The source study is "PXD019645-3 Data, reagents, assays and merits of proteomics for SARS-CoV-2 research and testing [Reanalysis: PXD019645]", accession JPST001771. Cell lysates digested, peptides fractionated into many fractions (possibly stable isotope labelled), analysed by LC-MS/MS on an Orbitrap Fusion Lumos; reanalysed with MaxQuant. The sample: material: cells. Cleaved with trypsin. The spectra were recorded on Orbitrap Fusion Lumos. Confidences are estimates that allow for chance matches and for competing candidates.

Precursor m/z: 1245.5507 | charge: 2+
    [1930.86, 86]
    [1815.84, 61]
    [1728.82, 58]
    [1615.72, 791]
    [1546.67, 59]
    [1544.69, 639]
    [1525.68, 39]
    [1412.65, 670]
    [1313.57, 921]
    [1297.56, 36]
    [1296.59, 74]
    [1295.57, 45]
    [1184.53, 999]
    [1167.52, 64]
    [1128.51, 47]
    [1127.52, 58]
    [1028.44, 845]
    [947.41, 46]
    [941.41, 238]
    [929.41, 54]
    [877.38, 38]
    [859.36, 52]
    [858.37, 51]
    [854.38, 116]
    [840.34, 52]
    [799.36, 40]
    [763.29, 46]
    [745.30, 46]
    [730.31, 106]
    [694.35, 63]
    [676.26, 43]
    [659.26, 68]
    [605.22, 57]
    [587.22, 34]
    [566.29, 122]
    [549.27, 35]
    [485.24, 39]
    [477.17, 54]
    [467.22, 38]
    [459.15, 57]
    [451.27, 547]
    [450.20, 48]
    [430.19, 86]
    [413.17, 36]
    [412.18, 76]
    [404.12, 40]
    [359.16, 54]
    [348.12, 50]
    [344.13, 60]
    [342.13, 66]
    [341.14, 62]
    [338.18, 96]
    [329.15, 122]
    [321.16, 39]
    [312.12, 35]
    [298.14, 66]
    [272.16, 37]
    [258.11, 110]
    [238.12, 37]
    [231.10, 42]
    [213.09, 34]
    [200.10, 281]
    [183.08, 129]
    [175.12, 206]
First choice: AQETMDSLAMVEGVSSC[Carbamidomethyl]QDLYR
Reliability: 99%
Not ruled out: none found
PTMs: carbamidomethylation on C17; Chemical formula: C101H164N28O39S3; Monoisotopic mass: 2489.0873 Da; Precursor error: -0.2 ppm; Intensity explained: 71%; Cleavages seen: 18 of 21; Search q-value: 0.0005; Neutral mass: 2489.087 Da; Order not fixed by the main ion series: A1-Q2, M5-D6, L8-A9
Labelled peaks: y10+ (1184.53) | y11+ (1313.57) | y8+ (1028.44) | y12+ (1412.65) | y3+ (451.27) | b2+ (200.10) | y7+ (941.41) | y1+ (175.12) | b2-NH3+ (183.08) | y4+ (566.29) | b3+ (329.15) | y6+ (854.38) | int. QE (258.11) | y2+ (338.18) | b4+ (430.19) | b4-H2O+ (412.18) | y10-NH3+ (1167.52) | y5+ (694.35) | int. QET-H2O (341.14) | y9+ (1127.52) | b9-H2O+ (929.41) | int. QET (359.16) | b8-NH3+ (859.36) | b8-H2O+ (858.37) | int. TMD (348.12) | b7+ (763.29) | b9+ (947.41) | y11-H2O+ (1295.57) | b6+ (676.26) | int. ET (231.10) | int. C[Carbamidomethyl]QD (404.12) | y14-NH3++ (799.36) | y13-H2O+ (1525.68) | y2-NH3+ (321.16) | int. SLA (272.16) | b4-NH3+ (413.17) | b3-NH3+ (312.12) | y4-NH3+ (549.27) | int. ET-H2O (213.09)